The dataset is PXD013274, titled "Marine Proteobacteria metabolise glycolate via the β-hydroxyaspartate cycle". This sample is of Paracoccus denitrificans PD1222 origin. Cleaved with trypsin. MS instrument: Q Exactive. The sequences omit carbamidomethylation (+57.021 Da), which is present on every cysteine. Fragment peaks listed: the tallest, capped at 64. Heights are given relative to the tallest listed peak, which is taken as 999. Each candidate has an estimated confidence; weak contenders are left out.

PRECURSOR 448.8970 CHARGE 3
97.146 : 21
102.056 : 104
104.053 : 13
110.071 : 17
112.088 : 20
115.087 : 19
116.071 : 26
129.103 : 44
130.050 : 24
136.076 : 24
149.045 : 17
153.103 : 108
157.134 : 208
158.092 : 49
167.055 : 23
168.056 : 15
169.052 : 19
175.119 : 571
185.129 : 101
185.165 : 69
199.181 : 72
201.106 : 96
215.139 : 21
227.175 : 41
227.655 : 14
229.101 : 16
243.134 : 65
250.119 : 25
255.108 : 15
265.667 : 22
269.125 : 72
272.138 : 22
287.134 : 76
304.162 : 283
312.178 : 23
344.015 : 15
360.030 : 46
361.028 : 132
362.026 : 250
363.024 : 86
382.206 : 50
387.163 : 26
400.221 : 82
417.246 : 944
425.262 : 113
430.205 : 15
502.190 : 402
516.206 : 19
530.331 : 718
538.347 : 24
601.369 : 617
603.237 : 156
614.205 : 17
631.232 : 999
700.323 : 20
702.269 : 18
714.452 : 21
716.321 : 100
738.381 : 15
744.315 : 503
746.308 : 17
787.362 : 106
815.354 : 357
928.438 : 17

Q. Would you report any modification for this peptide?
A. Negative.

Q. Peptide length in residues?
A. 11 residues long.

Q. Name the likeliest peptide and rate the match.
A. DRDDELAILER (0.99)

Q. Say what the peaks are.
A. 102.056 is imm E, 112.088 is imm R-NH3, 157.134 is internal LA-CO, 158.092 is y1-NH3, 175.119 is y1, 185.129 is internal LA, 199.181 is internal IL-CO, 215.139 is internal EL-CO, 227.175 is internal IL, 243.134 is internal EL, 255.108 is b2-NH3, 265.667 is y4++, 272.138 is b2, 287.134 is y2-NH3, 304.162 is y2, 387.163 is b3, 400.221 is y3-NH3, 417.246 is y3, 502.190 is b4, 516.206 is internal RDDE, 530.331 is y4, 601.369 is y5, 603.237 is a5, 614.205 is b5-NH3, 631.232 is b5, 714.452 is y6, 716.321 is a6, 744.315 is b6, 787.362 is a7, 815.354 is b7, 928.438 is b8

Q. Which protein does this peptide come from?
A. DNA-directed RNA polymerase subunit beta (rpoB, A1B015), residues 982 to 992.

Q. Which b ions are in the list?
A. b2, b3, b4, b5, b6, b7 and b8.